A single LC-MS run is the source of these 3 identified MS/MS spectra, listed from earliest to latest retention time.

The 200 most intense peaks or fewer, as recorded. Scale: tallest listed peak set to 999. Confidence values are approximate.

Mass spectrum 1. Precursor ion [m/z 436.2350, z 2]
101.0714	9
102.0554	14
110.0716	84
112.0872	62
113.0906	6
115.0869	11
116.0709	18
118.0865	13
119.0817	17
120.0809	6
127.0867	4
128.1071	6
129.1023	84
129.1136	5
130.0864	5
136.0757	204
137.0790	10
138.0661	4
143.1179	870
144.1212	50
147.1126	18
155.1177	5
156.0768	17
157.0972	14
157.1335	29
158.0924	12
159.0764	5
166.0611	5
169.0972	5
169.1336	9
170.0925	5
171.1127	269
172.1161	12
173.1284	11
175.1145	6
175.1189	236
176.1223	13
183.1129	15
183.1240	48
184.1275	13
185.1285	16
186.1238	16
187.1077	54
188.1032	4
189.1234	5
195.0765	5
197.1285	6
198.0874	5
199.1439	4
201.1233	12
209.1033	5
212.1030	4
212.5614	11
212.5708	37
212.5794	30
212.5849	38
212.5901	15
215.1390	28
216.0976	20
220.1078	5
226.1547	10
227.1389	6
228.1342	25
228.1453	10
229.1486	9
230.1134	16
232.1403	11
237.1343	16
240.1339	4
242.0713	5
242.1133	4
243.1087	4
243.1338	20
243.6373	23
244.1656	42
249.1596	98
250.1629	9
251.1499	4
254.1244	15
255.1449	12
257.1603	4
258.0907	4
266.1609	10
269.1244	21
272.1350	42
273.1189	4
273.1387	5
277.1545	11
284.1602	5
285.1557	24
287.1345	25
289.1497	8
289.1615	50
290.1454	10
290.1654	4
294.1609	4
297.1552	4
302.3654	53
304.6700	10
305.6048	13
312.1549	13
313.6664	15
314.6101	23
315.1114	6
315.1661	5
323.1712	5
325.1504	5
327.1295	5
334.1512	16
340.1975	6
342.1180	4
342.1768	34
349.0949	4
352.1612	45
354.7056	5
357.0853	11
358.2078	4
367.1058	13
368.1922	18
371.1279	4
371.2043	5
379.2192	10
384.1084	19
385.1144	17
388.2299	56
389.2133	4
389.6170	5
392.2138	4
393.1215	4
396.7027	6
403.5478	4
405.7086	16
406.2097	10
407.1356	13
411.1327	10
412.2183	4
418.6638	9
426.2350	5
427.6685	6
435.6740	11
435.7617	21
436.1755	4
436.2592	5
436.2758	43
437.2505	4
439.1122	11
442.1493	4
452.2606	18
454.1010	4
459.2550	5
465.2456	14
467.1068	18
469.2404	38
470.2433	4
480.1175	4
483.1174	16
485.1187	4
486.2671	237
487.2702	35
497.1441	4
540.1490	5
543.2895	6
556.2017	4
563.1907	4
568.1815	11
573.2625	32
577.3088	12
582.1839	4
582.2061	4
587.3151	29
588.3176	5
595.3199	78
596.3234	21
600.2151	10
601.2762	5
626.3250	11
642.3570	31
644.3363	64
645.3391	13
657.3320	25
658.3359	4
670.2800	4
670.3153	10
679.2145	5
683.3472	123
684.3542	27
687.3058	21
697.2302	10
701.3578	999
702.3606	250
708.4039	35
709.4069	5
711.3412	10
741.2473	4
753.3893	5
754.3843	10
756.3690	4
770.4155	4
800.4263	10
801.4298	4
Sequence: AVGGTPVDR
Chance of being right: 99%
PTMs: none | Mass error: -0.6 ppm | Matched intensity: 62% | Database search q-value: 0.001 | Observed mass: 870.455 Da
Assigned peaks: 175.1189 [y1] | 290.1454 [y2] | 389.2133 [y3] | 486.2671 [y4] | 243.6373 [y4^2+] | 587.3151 [y5] | 294.1609 [y5^2+] | 644.3363 [y6] | 701.3578 [y7] | 800.4263 [y8] | 171.1127 [b2] | 228.1342 [b3] | 285.1557 [b4] | 158.0924 [y1-NH3] | 272.1350 [y2-H2O] | 273.1189 [y2-NH3] | 371.2043 [y3-H2O] | 469.2404 [y4-NH3] | 626.3250 [y6-H2O] | 313.6664 [y6-H2O^2+] | 683.3472 [y7-H2O] | 342.1768 [y7-H2O^2+] | 368.1922 [b5-H2O] | 465.2456 [b6-H2O] | 143.1179 [a2] | 257.1603 [a4] | 129.1023 [int(VG-CO)] | 157.0972 [int(VG)] | 159.0764 [int(GT)] | 169.1336 [int(PV-CO)] | 197.1285 [int(PV)] | 198.0874 [int(GGT-H2O)] | 216.0976 [int(GGT)] | 312.1549 [int(PVD)] | 315.1661 [int(VGGT)] | 112.0872 [immonium R-NH3] | 129.1136 [immonium R] | 113.0906 [immonium R-NH3 isotope] | 144.1212 [a2 isotope] | 172.1161 [b2 isotope] | 176.1223 [y1 isotope] | 273.1387 [y2-H2O isotope] | 470.2433 [y4-NH3 isotope] | 487.2702 [y4 isotope] | 588.3176 [y5 isotope] | 645.3391 [y6 isotope] | 684.3542 [y7-H2O isotope] | 702.3606 [y7 isotope] | 801.4298 [y8 isotope]

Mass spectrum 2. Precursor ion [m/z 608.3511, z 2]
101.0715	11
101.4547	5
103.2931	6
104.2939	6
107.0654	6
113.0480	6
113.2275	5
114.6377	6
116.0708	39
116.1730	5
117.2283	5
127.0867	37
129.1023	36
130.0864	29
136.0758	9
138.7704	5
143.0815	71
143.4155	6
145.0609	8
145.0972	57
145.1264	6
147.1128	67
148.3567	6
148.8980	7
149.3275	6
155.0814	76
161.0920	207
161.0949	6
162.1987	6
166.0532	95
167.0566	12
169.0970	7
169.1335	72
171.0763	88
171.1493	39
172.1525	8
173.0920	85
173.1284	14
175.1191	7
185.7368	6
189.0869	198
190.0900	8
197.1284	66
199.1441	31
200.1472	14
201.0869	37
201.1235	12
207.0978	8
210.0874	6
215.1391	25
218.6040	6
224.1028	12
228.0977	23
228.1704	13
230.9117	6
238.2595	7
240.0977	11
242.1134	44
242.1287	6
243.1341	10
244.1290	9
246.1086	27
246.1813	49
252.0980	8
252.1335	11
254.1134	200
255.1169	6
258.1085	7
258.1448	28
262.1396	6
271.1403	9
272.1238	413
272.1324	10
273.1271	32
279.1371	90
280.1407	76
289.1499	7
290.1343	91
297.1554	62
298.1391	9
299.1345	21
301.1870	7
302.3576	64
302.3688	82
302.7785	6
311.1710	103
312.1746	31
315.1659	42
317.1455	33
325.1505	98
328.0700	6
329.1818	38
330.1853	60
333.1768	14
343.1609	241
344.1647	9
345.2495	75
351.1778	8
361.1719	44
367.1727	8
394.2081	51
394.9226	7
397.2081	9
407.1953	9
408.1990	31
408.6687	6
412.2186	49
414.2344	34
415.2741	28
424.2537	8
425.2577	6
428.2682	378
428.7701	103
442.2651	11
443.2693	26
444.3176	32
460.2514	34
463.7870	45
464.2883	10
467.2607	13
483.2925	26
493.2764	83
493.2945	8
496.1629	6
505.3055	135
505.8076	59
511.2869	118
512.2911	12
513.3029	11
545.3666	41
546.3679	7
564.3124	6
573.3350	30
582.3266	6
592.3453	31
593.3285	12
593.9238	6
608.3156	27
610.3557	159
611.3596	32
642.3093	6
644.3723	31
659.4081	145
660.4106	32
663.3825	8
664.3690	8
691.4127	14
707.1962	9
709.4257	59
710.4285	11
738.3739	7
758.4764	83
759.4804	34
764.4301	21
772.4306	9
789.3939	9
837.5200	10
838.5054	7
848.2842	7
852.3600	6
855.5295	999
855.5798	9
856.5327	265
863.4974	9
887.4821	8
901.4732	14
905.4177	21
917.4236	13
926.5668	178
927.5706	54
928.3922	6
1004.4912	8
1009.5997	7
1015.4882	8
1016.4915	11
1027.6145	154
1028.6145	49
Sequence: TSTAPVNTVVVK
Chance of being right: 99%
PTMs: none | Mass error: +0.5 ppm | Matched intensity: 70% | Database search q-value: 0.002 | Observed mass: 1214.688 Da
Assigned peaks: 147.1128 [y1] | 246.1813 [y2] | 345.2495 [y3] | 444.3176 [y4] | 545.3666 [y5] | 659.4081 [y6] | 758.4764 [y7] | 855.5295 [y8] | 428.2682 [y8^2+] | 926.5668 [y9] | 463.7870 [y9^2+] | 1027.6145 [y10] | 189.0869 [b2] | 290.1343 [b3] | 361.1719 [b4] | 129.1023 [y1-H2O] | 130.0864 [y1-NH3] | 228.1704 [y2-H2O] | 837.5200 [y8-H2O] | 838.5054 [y8-NH3] | 1009.5997 [y10-H2O] | 505.3055 [y10-H2O^2+] | 171.0763 [b2-H2O] | 272.1238 [b3-H2O] | 343.1609 [b4-H2O] | 161.0920 [a2] | 262.1396 [a3] | 333.1768 [a4] | 145.0972 [int(TA-CO)] | 155.0814 [int(TA-H2O)] | 169.0970 [int(AP)] | 169.1335 [int(PV-CO)] | 171.1493 [int(VV-CO)] | 173.0920 [int(TA)] | 173.1284 [int(TV-CO)] | 197.1284 [int(PV)] | 199.1441 [int(VV)] | 201.1235 [int(TV)] | 297.1554 [int(VNT-H2O)] | 311.1710 [int(PVN)] | 315.1659 [int(VNT)] | 412.2186 [int(PVNT)] | 414.2344 [int(VNTV)] | 511.2869 [int(PVNTV)] | 610.3557 [int(PVNTVV)] | 172.1525 [int(VV-CO) isotope] | 190.0900 [b2 isotope] | 273.1271 [b3-H2O isotope] | 312.1746 [int(PVN) isotope] | 344.1647 [b4-H2O isotope] | 428.7701 [y8^2+ isotope] | 464.2883 [y9^2+ isotope] | 505.8076 [y10-H2O^2+ isotope] | 512.2911 [int(PVNTV) isotope] | 546.3679 [y5 isotope] | 611.3596 [int(PVNTVV) isotope] | 660.4106 [y6 isotope] | 759.4804 [y7 isotope] | 856.5327 [y8 isotope] | 927.5706 [y9 isotope] | 1028.6145 [y10 isotope]

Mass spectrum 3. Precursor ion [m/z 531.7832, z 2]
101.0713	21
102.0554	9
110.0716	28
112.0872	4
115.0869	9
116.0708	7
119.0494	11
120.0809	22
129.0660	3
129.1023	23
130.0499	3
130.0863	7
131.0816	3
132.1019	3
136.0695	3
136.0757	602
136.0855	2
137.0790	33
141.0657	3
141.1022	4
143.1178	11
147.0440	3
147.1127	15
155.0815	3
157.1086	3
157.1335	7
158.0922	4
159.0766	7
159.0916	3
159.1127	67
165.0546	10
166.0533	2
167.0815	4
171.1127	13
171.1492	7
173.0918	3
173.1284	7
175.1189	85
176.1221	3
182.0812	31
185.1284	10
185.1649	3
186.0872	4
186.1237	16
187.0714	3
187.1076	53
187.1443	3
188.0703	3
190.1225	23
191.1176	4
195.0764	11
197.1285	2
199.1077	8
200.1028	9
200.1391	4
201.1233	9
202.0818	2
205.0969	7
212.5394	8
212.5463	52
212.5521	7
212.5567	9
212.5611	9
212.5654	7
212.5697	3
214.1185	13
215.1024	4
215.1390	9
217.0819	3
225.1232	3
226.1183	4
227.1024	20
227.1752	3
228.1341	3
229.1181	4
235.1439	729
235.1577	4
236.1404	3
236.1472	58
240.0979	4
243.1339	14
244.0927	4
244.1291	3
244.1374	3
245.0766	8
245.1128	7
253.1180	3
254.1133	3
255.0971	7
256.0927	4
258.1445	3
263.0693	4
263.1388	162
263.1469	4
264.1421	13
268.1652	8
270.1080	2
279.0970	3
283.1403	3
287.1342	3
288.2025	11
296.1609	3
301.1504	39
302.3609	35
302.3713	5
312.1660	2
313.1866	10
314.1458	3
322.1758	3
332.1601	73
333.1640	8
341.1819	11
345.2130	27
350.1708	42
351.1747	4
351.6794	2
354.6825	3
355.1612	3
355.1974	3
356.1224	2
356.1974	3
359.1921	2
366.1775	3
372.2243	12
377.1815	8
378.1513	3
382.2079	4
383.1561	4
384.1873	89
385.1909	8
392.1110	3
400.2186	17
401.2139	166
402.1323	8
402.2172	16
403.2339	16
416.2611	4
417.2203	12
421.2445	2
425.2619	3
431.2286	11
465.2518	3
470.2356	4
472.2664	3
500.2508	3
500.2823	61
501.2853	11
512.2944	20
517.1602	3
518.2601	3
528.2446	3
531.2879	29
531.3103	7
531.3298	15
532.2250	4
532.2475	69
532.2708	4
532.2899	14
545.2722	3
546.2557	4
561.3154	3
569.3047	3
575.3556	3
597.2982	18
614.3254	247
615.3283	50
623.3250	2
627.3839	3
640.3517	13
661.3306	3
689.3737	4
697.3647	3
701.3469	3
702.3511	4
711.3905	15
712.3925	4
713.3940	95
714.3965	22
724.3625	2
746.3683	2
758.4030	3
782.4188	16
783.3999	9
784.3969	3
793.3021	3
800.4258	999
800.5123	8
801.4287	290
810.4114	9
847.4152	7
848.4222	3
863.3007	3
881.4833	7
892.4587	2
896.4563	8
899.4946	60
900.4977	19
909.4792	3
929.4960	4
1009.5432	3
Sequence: YVSVNVPER
Chance of being right: 99%
PTMs: none | Mass error: +1.2 ppm | Matched intensity: 80% | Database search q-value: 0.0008 | Observed mass: 1061.552 Da
Assigned peaks: 175.1189 [y1] | 401.2139 [y3] | 500.2823 [y4] | 614.3254 [y5] | 713.3940 [y6] | 800.4258 [y7] | 899.4946 [y8] | 263.1388 [b2] | 350.1708 [b3] | 157.1086 [y1-H2O] | 158.0922 [y1-NH3] | 287.1342 [y2-NH3] | 384.1873 [y3-NH3] | 597.2982 [y5-NH3] | 782.4188 [y7-H2O] | 783.3999 [y7-NH3] | 881.4833 [y8-H2O] | 332.1601 [b3-H2O] | 431.2286 [b4-H2O] | 545.2722 [b5-H2O] | 546.2557 [b5-NH3] | 235.1439 [a2] | 322.1758 [a3] | 159.1127 [int(VS-CO)] | 186.1237 [int(VN-CO)] | 187.1076 [int(VS)] | 197.1285 [int(VP)] | 199.1077 [int(PE-CO)] | 214.1185 [int(VN)] | 227.1024 [int(PE)] | 283.1403 [int(SVN-H2O)] | 301.1504 [int(SVN)] | 313.1866 [int(VNV)] | 400.2186 [int(VSVN)] | 102.0554 [immonium E] | 112.0872 [immonium R-NH3] | 136.0757 [immonium Y] | 137.0790 [immonium Y isotope] | 176.1221 [y1 isotope] | 236.1472 [a2 isotope] | 264.1421 [b2 isotope] | 333.1640 [b3-H2O isotope] | 351.1747 [b3 isotope] | 385.1909 [y3-NH3 isotope] | 402.2172 [y3 isotope] | 501.2853 [y4 isotope] | 615.3283 [y5 isotope] | 714.3965 [y6 isotope] | 784.3969 [y7-NH3 isotope] | 801.4287 [y7 isotope] | 900.4977 [y8 isotope]

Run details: The sample was sourced from Legionella pneumophila. Cleavage enzyme: trypsin. Instrument used: Q Exactive. Fragmentation used: HCD.